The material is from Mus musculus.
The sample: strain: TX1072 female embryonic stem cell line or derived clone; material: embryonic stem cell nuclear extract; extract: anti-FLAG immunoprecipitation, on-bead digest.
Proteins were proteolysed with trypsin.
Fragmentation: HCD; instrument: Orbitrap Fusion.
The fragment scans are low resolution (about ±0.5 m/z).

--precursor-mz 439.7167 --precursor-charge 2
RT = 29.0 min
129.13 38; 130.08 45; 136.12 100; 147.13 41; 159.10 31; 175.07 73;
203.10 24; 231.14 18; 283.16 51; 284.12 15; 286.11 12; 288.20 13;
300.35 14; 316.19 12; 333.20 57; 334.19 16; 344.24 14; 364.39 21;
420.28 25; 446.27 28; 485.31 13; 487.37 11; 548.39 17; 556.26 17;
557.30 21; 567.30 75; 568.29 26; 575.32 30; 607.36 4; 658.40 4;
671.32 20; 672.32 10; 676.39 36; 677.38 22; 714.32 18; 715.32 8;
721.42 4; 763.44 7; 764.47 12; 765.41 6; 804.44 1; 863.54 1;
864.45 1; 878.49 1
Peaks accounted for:
147.13	y1
333.20	y2
446.27	y3
575.32	y4
288.20	y4++
676.39	y5
763.44	y6
203.10	b2
129.13	y1-H2O
130.08	y1-NH3
316.19	y2-NH3
557.30	y4-H2O
658.40	y5-H2O
286.11	b3-H2O
714.32	b6-H2O
175.07	a2
159.10	Imm-W
715.32	b6-H2O iso1
Leading candidate: DSTEIWK, probability 99%
Mods: none
Formula: C39H59N9O14
Monoisotopic mass: 877.4181 Da
Share of listed intensity explained: 49%
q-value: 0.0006
Organism: Mus musculus
Measured neutral mass: 877.419 Da
Residues the ladder does not order: none